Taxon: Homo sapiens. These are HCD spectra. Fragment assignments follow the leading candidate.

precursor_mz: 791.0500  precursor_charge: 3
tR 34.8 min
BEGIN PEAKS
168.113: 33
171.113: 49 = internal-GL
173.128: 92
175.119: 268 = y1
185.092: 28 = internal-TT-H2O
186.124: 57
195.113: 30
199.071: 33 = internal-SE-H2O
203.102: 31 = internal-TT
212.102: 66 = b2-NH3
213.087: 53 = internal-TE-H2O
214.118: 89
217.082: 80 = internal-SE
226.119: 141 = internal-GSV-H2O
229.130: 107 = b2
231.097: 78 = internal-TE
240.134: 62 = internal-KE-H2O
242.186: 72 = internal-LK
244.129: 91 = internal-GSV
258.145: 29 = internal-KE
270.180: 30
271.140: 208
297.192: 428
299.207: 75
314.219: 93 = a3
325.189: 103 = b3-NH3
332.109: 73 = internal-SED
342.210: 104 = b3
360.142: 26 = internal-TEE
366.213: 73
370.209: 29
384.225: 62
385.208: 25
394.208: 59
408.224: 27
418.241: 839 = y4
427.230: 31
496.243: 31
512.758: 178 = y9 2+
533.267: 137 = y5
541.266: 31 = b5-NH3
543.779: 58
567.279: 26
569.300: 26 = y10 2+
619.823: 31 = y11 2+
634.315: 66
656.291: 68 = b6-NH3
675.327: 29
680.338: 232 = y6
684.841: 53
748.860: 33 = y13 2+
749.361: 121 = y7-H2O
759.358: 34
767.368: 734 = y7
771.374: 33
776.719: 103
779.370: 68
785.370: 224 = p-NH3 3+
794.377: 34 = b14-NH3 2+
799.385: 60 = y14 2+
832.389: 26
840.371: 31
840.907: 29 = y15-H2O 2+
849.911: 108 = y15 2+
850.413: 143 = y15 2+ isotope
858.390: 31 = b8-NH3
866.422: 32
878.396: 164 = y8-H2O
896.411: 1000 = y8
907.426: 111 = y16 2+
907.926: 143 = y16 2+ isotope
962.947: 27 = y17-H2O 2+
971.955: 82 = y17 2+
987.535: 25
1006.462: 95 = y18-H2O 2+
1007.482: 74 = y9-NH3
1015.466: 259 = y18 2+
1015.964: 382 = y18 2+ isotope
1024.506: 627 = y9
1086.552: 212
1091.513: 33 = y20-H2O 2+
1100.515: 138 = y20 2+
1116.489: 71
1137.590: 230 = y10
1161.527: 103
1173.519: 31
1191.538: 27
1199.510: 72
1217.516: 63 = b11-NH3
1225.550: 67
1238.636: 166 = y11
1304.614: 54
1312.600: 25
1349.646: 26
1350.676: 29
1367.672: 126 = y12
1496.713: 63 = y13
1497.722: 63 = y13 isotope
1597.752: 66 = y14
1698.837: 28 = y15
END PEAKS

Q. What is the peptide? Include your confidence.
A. (carb)-KGLSEDTTEETLKESFDGSVR
Est. probability: 99%